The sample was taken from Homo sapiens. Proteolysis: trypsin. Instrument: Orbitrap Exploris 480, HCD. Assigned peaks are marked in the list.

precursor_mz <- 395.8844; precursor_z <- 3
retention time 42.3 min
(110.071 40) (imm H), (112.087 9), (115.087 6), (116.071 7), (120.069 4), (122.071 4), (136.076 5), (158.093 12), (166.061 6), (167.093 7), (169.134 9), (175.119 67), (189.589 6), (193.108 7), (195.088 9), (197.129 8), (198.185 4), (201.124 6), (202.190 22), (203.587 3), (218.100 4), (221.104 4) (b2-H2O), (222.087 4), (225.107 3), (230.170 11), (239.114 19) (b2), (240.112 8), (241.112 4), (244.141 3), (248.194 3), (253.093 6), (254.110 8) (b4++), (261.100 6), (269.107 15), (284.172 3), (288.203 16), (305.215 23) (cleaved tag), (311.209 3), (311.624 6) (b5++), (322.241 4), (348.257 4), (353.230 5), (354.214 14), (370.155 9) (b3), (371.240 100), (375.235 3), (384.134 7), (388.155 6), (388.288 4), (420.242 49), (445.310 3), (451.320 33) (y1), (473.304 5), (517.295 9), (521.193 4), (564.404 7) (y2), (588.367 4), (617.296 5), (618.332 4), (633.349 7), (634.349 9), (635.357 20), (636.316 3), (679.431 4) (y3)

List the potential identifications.
THMHDLK(tmtpro) (near certain)

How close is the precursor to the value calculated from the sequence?
Theoretical m/z = 395.8838, thus error = +1.4 ppm.

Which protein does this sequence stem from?
Septin-5 (SEPTIN5, Q99719), residues 290 to 296.